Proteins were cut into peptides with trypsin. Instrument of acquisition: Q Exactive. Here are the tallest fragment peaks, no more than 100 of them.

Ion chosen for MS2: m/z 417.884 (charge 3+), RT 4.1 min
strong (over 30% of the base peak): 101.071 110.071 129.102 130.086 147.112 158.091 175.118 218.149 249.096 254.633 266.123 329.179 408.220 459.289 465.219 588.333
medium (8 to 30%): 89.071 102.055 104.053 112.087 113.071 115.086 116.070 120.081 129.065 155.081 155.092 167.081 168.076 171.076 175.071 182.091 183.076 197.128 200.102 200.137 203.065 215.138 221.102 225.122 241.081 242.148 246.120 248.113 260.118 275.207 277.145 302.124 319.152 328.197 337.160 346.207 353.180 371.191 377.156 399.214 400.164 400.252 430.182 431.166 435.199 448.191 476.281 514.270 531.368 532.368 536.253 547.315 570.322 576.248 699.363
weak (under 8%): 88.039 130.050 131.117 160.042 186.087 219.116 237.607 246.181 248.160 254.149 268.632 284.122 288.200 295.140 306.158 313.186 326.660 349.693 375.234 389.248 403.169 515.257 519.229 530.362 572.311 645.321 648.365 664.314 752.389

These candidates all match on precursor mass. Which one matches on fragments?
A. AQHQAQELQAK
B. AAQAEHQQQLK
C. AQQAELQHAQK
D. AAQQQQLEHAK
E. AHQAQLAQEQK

Answer: A (AQHQAQELQAK). Matched fragment ions of the b and y series: 11 for A, 1 for B, 3 for C, 2 for D and 4 for E.

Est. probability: 99%
Ion assignments: 101.071 imm(Q) | 102.055 imm(E) | 110.071 imm(H) | 129.102 y1-H2O | 130.086 y1-NH3 | 147.112 y1 | 182.091 b2-H2O | 183.076 b2-NH3 | 200.102 b2 | 200.137 y2-H2O | 218.149 y2 | 260.118 b5-NH3²⁺ | 268.632 b5²⁺ | 313.186 int(LQA) | 319.152 b3-H2O | 328.197 y3-H2O | 329.179 y3-NH3 | 337.160 b3 | 346.207 y3 | 349.693 y6-H2O²⁺ | 353.180 int(QEL-H2O) | 371.191 int(QEL) | 448.191 b4-NH3 | 459.289 y4 | 465.219 b4 | 519.229 b5-NH3 | 536.253 b5 | 570.322 y5-H2O | 588.333 y5 | 664.314 b6 | 699.363 y6-NH3